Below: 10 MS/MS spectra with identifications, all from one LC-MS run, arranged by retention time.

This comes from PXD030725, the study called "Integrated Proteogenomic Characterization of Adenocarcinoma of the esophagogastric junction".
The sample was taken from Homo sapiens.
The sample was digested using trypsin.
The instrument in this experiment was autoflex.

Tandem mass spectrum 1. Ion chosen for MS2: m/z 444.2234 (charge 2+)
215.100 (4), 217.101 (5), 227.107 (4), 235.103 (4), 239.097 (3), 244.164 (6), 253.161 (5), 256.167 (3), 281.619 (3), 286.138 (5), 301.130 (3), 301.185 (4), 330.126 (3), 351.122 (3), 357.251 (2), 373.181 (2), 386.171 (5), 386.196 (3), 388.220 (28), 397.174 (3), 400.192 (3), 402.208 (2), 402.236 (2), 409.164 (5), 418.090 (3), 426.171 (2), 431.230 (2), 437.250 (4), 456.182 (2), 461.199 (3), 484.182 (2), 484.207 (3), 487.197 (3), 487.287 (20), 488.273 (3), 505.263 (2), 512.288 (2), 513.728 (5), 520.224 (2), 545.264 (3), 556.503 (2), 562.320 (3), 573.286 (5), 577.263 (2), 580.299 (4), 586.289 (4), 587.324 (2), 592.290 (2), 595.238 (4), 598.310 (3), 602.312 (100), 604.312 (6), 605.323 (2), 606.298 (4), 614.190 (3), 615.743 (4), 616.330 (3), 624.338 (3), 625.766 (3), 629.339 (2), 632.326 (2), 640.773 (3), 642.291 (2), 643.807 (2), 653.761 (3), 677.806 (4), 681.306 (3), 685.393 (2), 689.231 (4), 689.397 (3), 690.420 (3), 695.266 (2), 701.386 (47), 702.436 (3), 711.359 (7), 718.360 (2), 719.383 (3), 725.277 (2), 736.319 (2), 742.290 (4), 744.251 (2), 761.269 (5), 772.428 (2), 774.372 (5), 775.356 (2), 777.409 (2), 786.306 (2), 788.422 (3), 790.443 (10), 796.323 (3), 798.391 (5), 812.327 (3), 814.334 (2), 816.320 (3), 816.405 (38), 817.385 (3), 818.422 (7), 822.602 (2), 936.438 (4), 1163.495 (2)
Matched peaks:
y2 +PK: 244.16
y3 +G: 301.19
y4 +S: 388.22
y5 +V: 487.29
y6 +D: 602.31
y7 +V: 701.39
y8 +D: 816.41
b3 +ADV: 286.14
y8-H2O: 798.39
y8-NH3++: 400.19
internal-DV: 215.10
internal-DVD: 330.13
Top candidate: ADVDVSGPK
Probability correct: 99%
Other possibilities: none in contention
Monoisotopic mass: 886.4396 Da; Bond coverage: 7 of 8; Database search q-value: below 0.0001

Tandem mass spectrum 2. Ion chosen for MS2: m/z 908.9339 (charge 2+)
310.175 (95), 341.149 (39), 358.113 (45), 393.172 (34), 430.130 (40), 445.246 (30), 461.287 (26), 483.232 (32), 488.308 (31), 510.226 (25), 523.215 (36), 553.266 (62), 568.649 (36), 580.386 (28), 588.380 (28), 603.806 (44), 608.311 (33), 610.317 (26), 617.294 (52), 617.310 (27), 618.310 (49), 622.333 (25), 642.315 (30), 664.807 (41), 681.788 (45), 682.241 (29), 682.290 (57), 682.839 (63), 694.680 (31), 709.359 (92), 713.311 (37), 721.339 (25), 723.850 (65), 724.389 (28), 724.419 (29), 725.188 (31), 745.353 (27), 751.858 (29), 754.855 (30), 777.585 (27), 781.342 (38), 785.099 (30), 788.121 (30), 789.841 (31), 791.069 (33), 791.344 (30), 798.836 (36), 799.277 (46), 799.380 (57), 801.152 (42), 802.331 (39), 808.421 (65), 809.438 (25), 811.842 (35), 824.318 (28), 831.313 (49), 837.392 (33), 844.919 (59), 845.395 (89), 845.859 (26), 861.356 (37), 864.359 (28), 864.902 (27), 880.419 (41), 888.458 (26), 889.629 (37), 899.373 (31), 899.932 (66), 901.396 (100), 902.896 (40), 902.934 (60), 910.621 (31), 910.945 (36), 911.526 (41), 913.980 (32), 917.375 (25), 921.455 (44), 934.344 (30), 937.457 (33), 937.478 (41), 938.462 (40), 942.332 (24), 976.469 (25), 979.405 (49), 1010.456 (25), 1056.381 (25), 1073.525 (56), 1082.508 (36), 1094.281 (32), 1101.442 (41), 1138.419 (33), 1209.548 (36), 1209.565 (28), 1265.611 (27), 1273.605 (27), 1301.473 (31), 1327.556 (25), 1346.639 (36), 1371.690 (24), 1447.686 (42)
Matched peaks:
y2 +YK: 310.18
y5 +AGD: 553.27
y8 +PTE: 880.42
y11 +TVE: 1209.57
y12 +H: 1346.64
y14++ +GV: 751.86
b6: 608.31
b7 +T: 709.36
b8 +V: 808.42
b9 +E: 937.48
y12-H2O++: 664.81
b15-H2O++: 745.35
precursor-H2O++: 899.93
Top candidate: KADGVHTVEPTEAGDYK
Probability correct: 99%
Other possibilities: none in contention
Monoisotopic mass: 1815.8639 Da; Bond coverage: 8 of 16; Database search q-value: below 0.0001

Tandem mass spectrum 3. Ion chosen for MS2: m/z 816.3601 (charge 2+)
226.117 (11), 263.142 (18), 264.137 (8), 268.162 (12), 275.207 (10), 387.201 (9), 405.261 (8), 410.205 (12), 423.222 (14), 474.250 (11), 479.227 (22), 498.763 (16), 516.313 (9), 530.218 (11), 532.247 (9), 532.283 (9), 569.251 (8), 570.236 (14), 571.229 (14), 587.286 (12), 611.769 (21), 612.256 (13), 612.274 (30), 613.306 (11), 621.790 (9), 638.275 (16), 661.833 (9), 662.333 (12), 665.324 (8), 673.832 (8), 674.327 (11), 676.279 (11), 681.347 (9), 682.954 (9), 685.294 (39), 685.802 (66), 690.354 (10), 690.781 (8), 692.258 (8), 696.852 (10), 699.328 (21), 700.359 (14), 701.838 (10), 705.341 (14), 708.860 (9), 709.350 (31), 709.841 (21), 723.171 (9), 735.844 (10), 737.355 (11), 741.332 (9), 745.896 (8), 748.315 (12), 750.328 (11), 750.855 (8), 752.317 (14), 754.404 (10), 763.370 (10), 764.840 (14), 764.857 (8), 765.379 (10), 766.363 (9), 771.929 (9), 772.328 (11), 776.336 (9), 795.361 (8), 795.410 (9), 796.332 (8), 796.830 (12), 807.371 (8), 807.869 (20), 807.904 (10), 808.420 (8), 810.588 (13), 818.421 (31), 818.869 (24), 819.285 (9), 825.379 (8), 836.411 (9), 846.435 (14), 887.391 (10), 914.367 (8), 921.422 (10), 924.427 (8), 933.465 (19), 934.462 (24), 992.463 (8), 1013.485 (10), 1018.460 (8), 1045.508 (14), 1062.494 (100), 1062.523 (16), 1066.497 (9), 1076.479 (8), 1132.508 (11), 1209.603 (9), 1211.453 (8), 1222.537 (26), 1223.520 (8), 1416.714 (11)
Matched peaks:
y2 +KK: 275.21
y7: 836.41
y9 +PE: 1062.49
y10 +C[+57.0215]: 1222.54
y10++: 611.77
y11++ +F: 685.29
b2 +YV: 263.14
b3 +F: 410.21
b4 +C[+57.0215]: 570.24
b6 +PE: 796.33
precursor-H2O++: 807.37
precursor-NH3++: 807.87
y10++ iso1: 612.27
Top candidate: YVFC[+57.0215]PETTDDEKK
Probability correct: 90%
Other possibilities: none in contention
Monoisotopic mass: 1630.7185 Da; Bond coverage: 5 of 12; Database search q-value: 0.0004

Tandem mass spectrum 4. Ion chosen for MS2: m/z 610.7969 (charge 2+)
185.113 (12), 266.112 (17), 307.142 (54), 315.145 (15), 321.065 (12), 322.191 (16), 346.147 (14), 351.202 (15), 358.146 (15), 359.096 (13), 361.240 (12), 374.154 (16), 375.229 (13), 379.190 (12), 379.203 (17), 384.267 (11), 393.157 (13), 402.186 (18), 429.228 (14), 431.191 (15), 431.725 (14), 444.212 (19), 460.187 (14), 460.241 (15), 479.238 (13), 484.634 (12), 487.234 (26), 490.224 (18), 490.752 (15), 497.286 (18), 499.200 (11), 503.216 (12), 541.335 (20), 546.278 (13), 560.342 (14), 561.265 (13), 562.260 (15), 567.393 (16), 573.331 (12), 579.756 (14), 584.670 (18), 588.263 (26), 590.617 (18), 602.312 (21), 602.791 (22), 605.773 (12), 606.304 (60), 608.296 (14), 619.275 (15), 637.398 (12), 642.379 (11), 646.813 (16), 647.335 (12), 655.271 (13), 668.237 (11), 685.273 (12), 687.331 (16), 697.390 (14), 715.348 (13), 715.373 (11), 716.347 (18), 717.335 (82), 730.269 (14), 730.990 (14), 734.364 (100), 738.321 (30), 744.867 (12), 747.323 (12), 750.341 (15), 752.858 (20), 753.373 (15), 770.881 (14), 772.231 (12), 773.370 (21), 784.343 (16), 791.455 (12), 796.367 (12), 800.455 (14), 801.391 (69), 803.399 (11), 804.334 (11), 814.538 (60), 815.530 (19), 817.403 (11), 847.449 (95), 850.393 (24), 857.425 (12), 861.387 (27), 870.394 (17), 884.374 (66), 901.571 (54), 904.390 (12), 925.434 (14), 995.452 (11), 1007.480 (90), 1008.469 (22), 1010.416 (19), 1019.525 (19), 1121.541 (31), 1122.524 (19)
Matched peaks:
y2 +C[+57.0215]K: 307.14
y4 +WI: 606.30
y5 +Q: 734.36
y6 +I: 847.45
y7 +C[+57.0215]: 1007.48
y8++ +N: 561.27
b3 +VNC[+57.0215]: 374.15
b4 +I: 487.23
y5-NH3: 717.34
b6-NH3: 784.34
internal-C[+57.0215]IQW: 588.26
Top candidate: VNC[+57.0215]IQWIC[+57.0215]K
Probability correct: 99%
Other possibilities: none in contention
Monoisotopic mass: 1219.5842 Da; Bond coverage: 6 of 8; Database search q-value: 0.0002

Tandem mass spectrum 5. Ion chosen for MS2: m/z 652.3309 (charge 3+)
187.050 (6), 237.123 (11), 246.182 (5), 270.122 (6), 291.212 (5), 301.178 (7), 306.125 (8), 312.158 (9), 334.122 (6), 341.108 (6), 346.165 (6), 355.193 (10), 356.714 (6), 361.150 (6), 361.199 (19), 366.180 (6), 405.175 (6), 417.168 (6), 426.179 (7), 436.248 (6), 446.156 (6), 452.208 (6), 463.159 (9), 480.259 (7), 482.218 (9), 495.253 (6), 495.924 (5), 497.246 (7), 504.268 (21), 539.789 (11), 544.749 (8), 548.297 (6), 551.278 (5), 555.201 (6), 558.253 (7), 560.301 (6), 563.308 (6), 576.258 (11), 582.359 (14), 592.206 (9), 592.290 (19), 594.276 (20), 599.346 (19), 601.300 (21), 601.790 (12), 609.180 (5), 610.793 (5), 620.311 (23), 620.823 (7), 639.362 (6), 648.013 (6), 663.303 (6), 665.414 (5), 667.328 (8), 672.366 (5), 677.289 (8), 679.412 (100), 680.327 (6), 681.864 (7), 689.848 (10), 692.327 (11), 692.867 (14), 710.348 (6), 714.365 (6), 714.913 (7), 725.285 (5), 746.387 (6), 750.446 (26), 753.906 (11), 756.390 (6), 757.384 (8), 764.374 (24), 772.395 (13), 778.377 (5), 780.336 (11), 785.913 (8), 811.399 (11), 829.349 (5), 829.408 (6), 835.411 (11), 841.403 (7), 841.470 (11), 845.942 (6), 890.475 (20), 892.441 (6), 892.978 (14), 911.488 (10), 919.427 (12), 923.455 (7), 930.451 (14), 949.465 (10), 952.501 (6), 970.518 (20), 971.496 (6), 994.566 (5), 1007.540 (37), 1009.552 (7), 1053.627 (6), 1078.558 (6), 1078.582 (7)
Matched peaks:
y5: 582.36
y6 +P: 679.41
y7 +A: 750.45
y9 +PC[+57.0215]: 1007.54
y9++: 504.27
y10 +A: 1078.58
y10++: 539.79
y16++: 845.94
b5: 594.28
y3-NH3: 355.19
y13-H2O++: 672.37
b5-H2O: 576.26
b7-H2O: 772.40
b9-H2O: 930.45
a2: 237.12
internal-PC[+57.0215]AP: 426.18
Top candidate: TYITDPVSAPC[+57.0215]APPLQPK
Probability correct: 90%
Other possibilities: none in contention
Monoisotopic mass: 1953.9870 Da; Bond coverage: 7 of 17; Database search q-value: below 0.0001
Further peaks fit a co-eluting peptide: M[+15.9949]WEELPEVVR (2+, m/z 652.32): b2 334.12, b4 592.21, y5 599.35, y7 841.47, y8 970.52

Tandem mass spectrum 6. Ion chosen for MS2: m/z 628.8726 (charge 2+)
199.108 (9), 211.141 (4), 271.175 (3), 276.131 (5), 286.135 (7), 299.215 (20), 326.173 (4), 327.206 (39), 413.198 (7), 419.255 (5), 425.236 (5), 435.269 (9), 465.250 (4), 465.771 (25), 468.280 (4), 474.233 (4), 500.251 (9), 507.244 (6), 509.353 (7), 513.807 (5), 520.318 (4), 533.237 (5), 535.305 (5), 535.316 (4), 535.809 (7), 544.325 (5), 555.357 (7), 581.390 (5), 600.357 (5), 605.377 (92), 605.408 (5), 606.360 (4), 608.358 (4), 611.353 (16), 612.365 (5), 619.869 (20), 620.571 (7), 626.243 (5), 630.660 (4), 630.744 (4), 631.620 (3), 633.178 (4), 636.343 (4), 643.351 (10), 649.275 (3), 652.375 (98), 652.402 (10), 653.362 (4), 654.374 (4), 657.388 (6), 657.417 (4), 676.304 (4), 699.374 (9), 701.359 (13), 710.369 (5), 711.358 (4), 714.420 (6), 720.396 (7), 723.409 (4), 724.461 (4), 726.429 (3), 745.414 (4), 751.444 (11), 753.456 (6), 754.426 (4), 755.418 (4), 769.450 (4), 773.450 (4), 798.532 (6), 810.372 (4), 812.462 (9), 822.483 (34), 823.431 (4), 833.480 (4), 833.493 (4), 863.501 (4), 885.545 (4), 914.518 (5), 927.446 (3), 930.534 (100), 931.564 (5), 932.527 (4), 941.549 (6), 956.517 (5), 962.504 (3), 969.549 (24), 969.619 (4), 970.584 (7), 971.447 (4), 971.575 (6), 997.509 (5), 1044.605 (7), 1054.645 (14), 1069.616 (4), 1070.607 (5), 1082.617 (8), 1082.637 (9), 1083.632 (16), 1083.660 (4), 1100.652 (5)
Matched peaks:
y3 +FLR: 435.27
y5 +VA: 605.38
y6 +D: 720.40
y7 +L: 833.49
y8 +P: 930.53
y8++: 465.77
y10++ +LR: 600.36
b6: 652.38
b7 +V: 751.44
b8 +A: 822.48
b9 +F: 969.55
b10 +L: 1082.64
y2-NH3: 271.18
y9-NH3: 1069.62
y9-NH3++: 535.32
b5-NH3: 520.32
a3: 299.22
a9: 941.55
precursor-H2O++: 619.87
internal-PLDV: 425.24
Top candidate: GLRPLDVAFLR
Probability correct: 99%
Other possibilities: none in contention
Monoisotopic mass: 1255.7401 Da; Bond coverage: 9 of 10; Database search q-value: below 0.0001

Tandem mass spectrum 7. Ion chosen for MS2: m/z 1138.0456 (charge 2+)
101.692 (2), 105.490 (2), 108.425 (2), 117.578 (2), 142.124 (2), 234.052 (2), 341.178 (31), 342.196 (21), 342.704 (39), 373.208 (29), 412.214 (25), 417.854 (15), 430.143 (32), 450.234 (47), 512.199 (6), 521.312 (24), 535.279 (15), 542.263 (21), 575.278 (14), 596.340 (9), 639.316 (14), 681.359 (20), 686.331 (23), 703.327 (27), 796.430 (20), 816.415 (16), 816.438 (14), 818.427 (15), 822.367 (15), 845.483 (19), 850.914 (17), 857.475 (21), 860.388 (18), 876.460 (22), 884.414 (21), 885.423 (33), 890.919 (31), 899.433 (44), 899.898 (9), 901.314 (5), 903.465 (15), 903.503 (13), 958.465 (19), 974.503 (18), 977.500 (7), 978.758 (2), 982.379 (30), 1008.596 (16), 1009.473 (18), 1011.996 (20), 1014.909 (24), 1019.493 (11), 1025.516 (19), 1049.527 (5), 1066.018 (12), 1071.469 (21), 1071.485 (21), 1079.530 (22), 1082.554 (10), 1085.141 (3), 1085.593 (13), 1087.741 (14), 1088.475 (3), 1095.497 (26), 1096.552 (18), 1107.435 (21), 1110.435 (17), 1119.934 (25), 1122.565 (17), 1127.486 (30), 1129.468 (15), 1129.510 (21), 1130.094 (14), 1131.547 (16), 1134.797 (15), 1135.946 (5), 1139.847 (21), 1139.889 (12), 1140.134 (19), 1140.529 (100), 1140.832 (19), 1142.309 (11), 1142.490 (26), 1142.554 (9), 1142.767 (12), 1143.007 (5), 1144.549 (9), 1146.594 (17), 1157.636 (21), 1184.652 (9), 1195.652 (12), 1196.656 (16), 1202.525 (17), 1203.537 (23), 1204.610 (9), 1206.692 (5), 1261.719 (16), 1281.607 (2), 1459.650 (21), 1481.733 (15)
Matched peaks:
y6: 596.34
y10: 1071.49
y11 +M: 1202.53
y14 +SAV: 1459.65
y16++ +QL: 850.91
y17++ +P: 899.43
y19++ +GY: 1009.47
b6: 575.28
b8 +QL: 816.42
b9 +S: 903.47
b10 +A: 974.50
b12 +VM: 1204.61
y17-NH3++: 890.92
precursor-NH3++: 1129.51
y11 iso1: 1203.54
Top candidate: TGVGYPQLSAVMEC[+57.0215]ADAAHGLK
Probability correct: 90%
Other possibilities: none in contention
Monoisotopic mass: 2274.0773 Da; Bond coverage: 9 of 21; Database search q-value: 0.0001

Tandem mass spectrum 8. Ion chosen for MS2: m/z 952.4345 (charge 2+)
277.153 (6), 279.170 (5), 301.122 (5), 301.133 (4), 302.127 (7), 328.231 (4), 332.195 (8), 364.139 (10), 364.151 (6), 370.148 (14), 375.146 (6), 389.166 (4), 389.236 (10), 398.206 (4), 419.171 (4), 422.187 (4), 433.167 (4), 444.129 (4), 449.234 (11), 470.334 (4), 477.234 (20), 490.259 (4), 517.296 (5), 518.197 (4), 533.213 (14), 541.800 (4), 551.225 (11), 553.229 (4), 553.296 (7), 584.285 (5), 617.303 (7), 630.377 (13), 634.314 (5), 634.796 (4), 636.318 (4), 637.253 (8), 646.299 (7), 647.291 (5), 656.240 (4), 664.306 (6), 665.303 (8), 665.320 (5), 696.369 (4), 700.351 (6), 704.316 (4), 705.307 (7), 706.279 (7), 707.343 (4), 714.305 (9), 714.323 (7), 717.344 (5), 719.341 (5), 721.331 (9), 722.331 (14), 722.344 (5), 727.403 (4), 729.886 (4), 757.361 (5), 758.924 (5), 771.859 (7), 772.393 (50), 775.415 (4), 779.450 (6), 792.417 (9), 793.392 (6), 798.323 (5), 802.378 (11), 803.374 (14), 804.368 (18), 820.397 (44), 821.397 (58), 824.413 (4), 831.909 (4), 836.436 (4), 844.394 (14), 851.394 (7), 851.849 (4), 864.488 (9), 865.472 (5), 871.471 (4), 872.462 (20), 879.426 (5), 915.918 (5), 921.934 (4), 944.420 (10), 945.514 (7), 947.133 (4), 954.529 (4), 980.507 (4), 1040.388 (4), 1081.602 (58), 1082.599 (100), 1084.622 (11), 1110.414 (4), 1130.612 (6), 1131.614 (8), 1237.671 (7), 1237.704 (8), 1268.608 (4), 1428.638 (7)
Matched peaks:
y3 +EIK: 389.24
y4 +Q: 517.30
y5 +L: 630.38
y7 +SF: 864.49
y8++ +D: 490.26
y10++ +C[+57.0215]Q: 634.31
y11++ +C[+57.0215]: 714.32
y13++ +FL: 844.39
b3 +SEF: 364.15
b4 +L: 477.23
b5 +C[+57.0215]: 637.25
b8 +C[+57.0215]QD: 1040.39
y11-H2O++: 705.31
Top candidate: SEFLC[+57.0215]C[+57.0215]QDSFLQEIK
Probability correct: 90%
Other possibilities: none in contention
Monoisotopic mass: 1902.8492 Da; Bond coverage: 9 of 14; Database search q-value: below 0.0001

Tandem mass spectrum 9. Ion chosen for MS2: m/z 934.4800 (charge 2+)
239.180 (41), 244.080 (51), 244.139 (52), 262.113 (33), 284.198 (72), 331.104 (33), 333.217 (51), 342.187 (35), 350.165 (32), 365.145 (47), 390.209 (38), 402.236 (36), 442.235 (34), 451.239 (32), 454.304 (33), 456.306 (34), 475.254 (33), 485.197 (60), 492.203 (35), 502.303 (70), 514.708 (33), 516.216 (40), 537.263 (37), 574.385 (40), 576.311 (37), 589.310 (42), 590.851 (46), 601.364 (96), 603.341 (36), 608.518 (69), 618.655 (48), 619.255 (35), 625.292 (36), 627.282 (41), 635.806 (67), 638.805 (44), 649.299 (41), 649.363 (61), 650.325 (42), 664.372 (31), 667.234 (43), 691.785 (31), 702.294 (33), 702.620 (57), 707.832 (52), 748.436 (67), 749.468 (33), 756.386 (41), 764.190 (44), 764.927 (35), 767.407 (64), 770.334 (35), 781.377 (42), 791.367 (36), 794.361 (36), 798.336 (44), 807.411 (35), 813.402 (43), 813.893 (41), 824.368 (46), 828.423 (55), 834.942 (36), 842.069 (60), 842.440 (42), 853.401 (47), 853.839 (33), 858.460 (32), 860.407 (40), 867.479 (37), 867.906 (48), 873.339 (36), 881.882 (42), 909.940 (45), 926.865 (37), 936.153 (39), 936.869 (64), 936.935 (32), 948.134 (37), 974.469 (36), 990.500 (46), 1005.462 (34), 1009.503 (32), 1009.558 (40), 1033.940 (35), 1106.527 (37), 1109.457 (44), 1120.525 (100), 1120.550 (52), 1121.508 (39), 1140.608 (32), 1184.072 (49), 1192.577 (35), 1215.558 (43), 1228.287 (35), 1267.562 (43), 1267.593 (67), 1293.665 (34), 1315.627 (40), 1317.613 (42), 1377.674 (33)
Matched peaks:
y4: 537.26
y10: 1120.53
y11 +F: 1267.59
y12++ +F: 707.83
b3 +IAV: 284.20
b5 +VA: 454.30
b6 +F: 601.36
b7 +F: 748.44
y9-H2O: 1005.46
y11-H2O++: 625.29
Top candidate: IAVVAFFPENGVSDFQK
Probability correct: 90%
Other possibilities: none in contention
Monoisotopic mass: 1866.9516 Da; Bond coverage: 5 of 16; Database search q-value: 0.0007

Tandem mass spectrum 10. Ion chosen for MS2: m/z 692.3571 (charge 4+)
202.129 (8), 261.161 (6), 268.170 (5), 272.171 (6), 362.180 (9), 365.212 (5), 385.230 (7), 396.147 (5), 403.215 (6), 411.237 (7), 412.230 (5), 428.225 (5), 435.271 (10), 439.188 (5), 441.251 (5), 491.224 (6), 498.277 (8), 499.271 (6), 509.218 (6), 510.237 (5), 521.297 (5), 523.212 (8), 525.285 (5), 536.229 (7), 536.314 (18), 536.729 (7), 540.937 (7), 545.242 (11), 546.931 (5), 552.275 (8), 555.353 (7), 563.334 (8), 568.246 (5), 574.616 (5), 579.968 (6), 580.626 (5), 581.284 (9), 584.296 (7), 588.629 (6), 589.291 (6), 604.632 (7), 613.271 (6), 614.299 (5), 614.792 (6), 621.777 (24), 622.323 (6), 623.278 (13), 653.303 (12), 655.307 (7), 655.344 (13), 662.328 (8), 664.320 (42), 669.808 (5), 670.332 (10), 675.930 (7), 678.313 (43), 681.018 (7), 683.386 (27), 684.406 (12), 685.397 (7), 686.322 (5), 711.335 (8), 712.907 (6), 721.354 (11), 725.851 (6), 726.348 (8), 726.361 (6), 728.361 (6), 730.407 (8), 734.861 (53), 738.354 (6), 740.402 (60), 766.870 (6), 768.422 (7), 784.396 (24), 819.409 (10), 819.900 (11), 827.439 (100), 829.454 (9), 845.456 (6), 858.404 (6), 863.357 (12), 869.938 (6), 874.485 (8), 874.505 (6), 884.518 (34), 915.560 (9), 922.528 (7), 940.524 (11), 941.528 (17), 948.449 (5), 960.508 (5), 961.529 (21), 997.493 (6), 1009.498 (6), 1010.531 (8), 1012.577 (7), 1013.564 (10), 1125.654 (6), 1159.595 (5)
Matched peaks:
y3 +IFR: 435.27
y4 +T: 536.31
y5 +F: 683.39
y6 +G: 740.40
y7 +S: 827.44
y8 +L: 940.52
b10++: 621.78
b11++ +L: 678.31
b12++ +L: 734.86
b13++ +V: 784.40
b14+++ +S: 552.28
b3-H2O: 362.18
b8-NH3++: 536.23
b11-NH3++: 669.81
b12-H2O++: 725.85
b12-NH3++: 726.35
internal-IF: 261.16
internal-PQC[+57.0215]PGL: 653.30
b8-NH3++ iso1: 536.73
Top candidate: ELHWHPQC[+57.0215]PGLLVSTALSGFTIFR
Probability correct: 90%
Other possibilities: none in contention
Monoisotopic mass: 2765.4112 Da; Bond coverage: 11 of 23; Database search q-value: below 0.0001